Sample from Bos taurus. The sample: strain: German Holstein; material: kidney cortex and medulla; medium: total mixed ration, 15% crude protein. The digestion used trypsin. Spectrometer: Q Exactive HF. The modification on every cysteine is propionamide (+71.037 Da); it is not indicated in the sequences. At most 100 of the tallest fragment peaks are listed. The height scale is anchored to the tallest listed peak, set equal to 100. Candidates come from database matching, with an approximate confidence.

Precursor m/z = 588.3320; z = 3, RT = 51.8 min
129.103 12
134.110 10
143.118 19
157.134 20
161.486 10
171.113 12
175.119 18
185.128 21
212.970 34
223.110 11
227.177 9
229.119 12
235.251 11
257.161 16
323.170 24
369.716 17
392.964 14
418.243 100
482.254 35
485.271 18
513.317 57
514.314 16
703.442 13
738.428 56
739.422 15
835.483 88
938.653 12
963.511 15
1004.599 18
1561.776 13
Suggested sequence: IAVSNITTQPPQPGAIR (prob. 90%)
Modified residues: none
Cleavages seen: 6 of 16
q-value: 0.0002
Precursor neutral mass: 1761.974 Da
Explained peaks: 143.118: int AV-CO | 157.134: a2 | 171.113: int AV | 175.119: y1 | 185.128: b2 | 257.161: y5^2 | 323.170: int QPP | 369.716: y7^2 | 418.243: y8^2 | 485.271: b5 | 513.317: y5 | 738.428: y7 | 835.483: y8